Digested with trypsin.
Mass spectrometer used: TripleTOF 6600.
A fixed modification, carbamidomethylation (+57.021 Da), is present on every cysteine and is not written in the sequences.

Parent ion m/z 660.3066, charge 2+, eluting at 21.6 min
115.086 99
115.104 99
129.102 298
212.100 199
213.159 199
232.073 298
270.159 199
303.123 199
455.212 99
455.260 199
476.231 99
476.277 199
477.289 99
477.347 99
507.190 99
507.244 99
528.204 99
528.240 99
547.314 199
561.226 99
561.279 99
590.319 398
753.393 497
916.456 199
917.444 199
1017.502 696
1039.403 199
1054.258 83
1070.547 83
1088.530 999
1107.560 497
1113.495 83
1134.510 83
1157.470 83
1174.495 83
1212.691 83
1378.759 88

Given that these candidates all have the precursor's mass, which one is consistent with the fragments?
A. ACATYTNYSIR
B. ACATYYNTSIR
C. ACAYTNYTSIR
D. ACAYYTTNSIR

Choice B (ACATYYNTSIR). How many b and y ions match? 5 for A, 7 for B, 5 for C and 4 for D.

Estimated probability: 99%
Ion assignments:
mz,ion
476.277,y4
590.319,y5
753.393,y6
916.456,y7
1017.502,y8
1088.530,y9
232.073,b2
1070.547,y9-H2O